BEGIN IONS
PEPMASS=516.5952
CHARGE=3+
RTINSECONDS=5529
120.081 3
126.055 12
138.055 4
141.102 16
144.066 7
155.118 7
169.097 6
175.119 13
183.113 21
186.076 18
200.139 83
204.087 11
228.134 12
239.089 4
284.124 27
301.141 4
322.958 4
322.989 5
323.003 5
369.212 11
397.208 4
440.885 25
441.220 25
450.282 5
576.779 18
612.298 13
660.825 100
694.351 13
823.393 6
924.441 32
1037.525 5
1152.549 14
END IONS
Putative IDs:
#1 NLPADITEDEFKR - 99%
Modifications: none
Calculated monoisotopic mass: 1546.7627 Da
Cleavages seen: 9 of 12
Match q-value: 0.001
Protein match: Splicing factor, proline- and glutamine-rich (SFPQ, P23246)
Location: 303-315
Protein's organism: Homo sapiens
Neutral mass: 1546.764 Da
Specificity: one end was not made by the enzyme
Explained peaks:
120.081 imm F
141.102 internal PA-CO
169.097 internal PA
175.119 y1
200.139 a2
228.134 b2
284.124 internal PAD
397.208 internal LPAD
440.885 y11+++
441.220 y11+++ iso1
450.282 y3
576.779 y9++
612.298 y10++
660.825 y11++
694.351 y5
823.393 y6
924.441 y7
1037.525 y8
1152.549 y9

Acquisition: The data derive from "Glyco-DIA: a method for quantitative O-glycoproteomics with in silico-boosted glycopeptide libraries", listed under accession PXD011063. Sample from Homo sapiens. Digestion was done with trypsin. Precursors were fragmented using HCD; instrument: Orbitrap Fusion.